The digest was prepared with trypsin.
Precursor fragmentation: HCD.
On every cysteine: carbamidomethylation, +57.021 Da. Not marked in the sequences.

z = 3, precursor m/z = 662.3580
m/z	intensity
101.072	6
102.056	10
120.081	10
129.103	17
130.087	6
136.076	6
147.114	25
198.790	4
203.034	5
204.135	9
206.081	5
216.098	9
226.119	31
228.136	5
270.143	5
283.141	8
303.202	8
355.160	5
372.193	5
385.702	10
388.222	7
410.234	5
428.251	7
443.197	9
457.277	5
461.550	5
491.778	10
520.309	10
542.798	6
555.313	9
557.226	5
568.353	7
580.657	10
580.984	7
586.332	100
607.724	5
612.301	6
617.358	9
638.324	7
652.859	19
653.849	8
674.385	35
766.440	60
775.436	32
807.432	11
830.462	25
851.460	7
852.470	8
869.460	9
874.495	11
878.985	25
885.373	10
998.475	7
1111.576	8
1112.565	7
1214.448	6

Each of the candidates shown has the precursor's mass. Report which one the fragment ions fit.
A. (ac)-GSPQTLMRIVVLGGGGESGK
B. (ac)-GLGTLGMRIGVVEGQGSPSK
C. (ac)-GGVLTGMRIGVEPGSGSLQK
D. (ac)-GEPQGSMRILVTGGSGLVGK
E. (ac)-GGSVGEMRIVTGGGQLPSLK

D
Matched b and y ions by option: 3 for A, 2 for B, 1 for C, 15 for D and 1 for E.

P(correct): 0.99
Fragment annotation:
101.072  Q immonium
102.056  E immonium
129.103  y1-H2O
130.087  y1-NH3
147.114  y1
204.135  y2
216.098  internal TGG
226.119  internal PQ
283.141  internal PQG
303.202  y3
355.160  internal EPQ
388.222  y9++
443.197  b8++
586.332  y18+++
617.358  y7
674.385  y8
766.440  y16++
775.436  y9
830.462  y17++
874.495  y10
878.985  y18++
885.373  b8
998.475  b9
1111.576  b10